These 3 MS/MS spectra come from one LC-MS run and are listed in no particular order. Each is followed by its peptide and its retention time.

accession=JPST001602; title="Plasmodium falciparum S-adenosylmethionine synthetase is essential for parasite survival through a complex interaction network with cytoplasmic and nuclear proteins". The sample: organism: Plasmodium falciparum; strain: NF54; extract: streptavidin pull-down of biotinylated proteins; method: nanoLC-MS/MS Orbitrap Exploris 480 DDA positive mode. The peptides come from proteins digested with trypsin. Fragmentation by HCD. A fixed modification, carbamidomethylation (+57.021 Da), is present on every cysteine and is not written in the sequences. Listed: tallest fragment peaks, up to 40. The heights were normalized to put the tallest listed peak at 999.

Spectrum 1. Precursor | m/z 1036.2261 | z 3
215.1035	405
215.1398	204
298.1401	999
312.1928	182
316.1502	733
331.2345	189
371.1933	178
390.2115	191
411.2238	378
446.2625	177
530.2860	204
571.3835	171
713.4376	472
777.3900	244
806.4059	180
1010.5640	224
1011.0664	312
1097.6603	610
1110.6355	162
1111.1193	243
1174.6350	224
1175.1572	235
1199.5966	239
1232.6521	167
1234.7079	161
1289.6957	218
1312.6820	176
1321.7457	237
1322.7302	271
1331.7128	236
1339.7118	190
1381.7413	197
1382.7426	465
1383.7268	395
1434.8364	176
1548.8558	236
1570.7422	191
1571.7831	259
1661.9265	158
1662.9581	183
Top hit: DVTITNDGATVMNLLNISHPAASILVDIAK (secure)
Ions assigned:
215.1035	405	b2
215.1398	204	TI internal
298.1401	999	b3-H2O
312.1928	182	n/a
316.1502	733	b3
331.2345	189	y3
371.1933	178	n/a
390.2115	191	n/a
411.2238	378	b4-H2O
446.2625	177	y4
530.2860	204	b5
571.3835	171	n/a
713.4376	472	n/a
777.3900	244	n/a
806.4059	180	n/a
1010.5640	224	y19++
1011.0664	312	y19++ isotope
1097.6603	610	y11
1110.6355	162	y21++
1111.1193	243	n/a
1174.6350	224	y23++
1175.1572	235	n/a
1199.5966	239	n/a
1232.6521	167	n/a
1234.7079	161	y12
1289.6957	218	n/a
1312.6820	176	n/a
1321.7457	237	y13
1322.7302	271	n/a
1331.7128	236	n/a
1339.7118	190	y26++
1381.7413	197	n/a
1382.7426	465	n/a
1383.7268	395	n/a
1434.8364	176	y14
1548.8558	236	y15
1570.7422	191	n/a
1571.7831	259	n/a
1661.9265	158	y16
1662.9581	183	n/a
Eluted at 48.1 min

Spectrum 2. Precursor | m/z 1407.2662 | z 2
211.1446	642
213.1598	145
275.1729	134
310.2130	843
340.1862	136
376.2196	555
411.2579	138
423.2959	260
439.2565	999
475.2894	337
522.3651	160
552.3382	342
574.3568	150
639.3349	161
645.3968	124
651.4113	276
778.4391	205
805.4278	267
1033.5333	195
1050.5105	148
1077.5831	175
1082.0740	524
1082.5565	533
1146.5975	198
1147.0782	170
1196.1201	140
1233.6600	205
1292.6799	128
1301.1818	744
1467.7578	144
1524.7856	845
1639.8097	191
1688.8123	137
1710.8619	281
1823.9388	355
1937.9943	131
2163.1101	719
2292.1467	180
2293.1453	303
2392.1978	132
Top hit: LVPIVEPEILADGPHSIEVCAVVTQK (secure)
Ions assigned:
211.1446	642	PI internal
213.1598	145	b2
275.1729	134	y2
310.2130	843	b3
340.1862	136	PEI internal
376.2196	555	y3
411.2579	138	n/a
423.2959	260	b4
439.2565	999	PIVE internal
475.2894	337	y4
522.3651	160	b5
552.3382	342	n/a
574.3568	150	y5
639.3349	161	PEILAD internal
645.3968	124	y6
651.4113	276	b6
778.4391	205	n/a
805.4278	267	y7
1033.5333	195	y9
1050.5105	148	n/a
1077.5831	175	n/a
1082.0740	524	y20++
1082.5565	533	n/a
1146.5975	198	n/a
1147.0782	170	n/a
1196.1201	140	y22++
1233.6600	205	y11
1292.6799	128	y24-NH3++
1301.1818	744	y24++
1467.7578	144	y13
1524.7856	845	y14
1639.8097	191	y15
1688.8123	137	n/a
1710.8619	281	y16
1823.9388	355	y17
1937.9943	131	n/a
2163.1101	719	y20
2292.1467	180	y21
2293.1453	303	y21 isotope
2392.1978	132	n/a
Eluted at 40.1 min

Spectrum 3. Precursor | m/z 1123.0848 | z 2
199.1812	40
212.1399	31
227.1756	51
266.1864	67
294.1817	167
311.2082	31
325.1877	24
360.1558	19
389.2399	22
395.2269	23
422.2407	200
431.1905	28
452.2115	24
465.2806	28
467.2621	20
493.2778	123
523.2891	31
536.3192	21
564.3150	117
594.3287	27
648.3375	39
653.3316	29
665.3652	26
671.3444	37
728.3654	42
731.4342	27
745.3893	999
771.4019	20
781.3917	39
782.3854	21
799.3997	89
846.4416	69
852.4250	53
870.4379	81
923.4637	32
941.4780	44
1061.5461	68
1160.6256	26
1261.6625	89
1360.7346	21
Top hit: IIVSEDNNVTVTNDGATILEK (secure)
Ions assigned:
199.1812	40	a2
212.1399	31	n/a
227.1756	51	b2
266.1864	67	n/a
294.1817	167	n/a
311.2082	31	n/a
325.1877	24	n/a
360.1558	19	n/a
389.2399	22	y3
395.2269	23	n/a
422.2407	200	n/a
431.1905	28	n/a
452.2115	24	n/a
465.2806	28	n/a
467.2621	20	n/a
493.2778	123	n/a
523.2891	31	n/a
536.3192	21	n/a
564.3150	117	n/a
594.3287	27	n/a
648.3375	39	n/a
653.3316	29	n/a
665.3652	26	n/a
671.3444	37	n/a
728.3654	42	n/a
731.4342	27	y7
745.3893	999	n/a
771.4019	20	n/a
781.3917	39	n/a
782.3854	21	n/a
799.3997	89	n/a
846.4416	69	n/a
852.4250	53	y16++
870.4379	81	n/a
923.4637	32	n/a
941.4780	44	n/a
1061.5461	68	y10
1160.6256	26	y11
1261.6625	89	y12
1360.7346	21	y13
Eluted at 30.2 min